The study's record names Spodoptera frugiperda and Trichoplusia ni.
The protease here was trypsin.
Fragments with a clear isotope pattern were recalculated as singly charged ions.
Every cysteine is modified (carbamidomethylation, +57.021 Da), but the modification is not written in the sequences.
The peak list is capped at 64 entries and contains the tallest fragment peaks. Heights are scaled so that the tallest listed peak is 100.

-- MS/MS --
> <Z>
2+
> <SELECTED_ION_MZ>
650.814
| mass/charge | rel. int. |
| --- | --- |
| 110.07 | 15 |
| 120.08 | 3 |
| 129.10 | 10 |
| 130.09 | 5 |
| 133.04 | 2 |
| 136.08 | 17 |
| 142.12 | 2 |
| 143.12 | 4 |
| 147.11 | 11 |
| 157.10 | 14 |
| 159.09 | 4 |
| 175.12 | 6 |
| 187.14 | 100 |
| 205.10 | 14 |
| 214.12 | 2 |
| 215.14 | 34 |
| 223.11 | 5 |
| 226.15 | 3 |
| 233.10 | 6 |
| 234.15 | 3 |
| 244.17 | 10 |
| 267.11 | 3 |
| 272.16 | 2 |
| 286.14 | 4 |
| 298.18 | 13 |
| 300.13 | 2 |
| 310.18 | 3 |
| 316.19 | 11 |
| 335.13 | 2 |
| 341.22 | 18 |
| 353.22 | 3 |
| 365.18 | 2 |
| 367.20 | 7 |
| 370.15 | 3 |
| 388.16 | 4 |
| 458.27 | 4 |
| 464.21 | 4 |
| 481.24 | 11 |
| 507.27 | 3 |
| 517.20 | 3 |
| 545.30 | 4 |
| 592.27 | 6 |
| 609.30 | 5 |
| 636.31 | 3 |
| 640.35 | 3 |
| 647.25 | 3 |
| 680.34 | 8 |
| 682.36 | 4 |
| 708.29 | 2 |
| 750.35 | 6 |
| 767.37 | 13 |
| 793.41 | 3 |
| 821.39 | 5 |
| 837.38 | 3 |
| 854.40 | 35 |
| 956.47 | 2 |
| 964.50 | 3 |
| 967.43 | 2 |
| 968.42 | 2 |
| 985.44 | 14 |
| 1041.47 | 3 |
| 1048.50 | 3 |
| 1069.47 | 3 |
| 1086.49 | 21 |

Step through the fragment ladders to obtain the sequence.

Precursor m/z 650.814, charge 2+, neutral mass 1299.613 Da.

y series (read from the C-terminus; start 19.018, water plus a proton):
y1 147.11: +128.09 = K
y2 310.18: +163.07 = Y
y3 367.20: +57.02 = G
y4 481.24: +114.04 = N
y5 609.30: +128.06 = Q
y6 680.34: +71.04 = A
y7 767.37: +87.03 = S
y8 854.40: +87.03 = S
y9 985.44: +131.04 = M
y10 1086.49: +101.05 = T
MH+ minus the last y ion: 214.13 = tentatively L/I + T, order unknown

b series from the N-terminal end, starting value H+ (1.007):
b2 215.14: +214.13 = tentatively L/I + T, order unknown
b3 316.19: +101.05 = T

Putting the steps together: (214.13 Da)TMSSAQNGYK. This is not a full sequence.

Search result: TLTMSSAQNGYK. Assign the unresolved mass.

- TL: calculated 214.132, observed 214.13
Peptide mass: 1299.613 Da (calculated).

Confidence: 0.99
Peak annotations: 129.10 y1-H2O, 130.09 y1-NH3, 136.08 imm(Y), 147.11 y1, 187.14 a2, 205.10 TM-CO internal, 215.14 b2, 233.10 TM internal, 298.18 b3-H2O, 310.18 y2, 316.19 b3, 335.13 NGY internal, 367.20 y3, 464.21 y4-NH3, 481.24 y4, 592.27 y5-NH3, 609.30 y5, 680.34 y6, 767.37 y7, 837.38 y8-NH3, 854.40 y8, 967.43 y9-H2O, 968.42 y9-NH3, 985.44 y9, 1069.47 y10-NH3, 1086.49 y10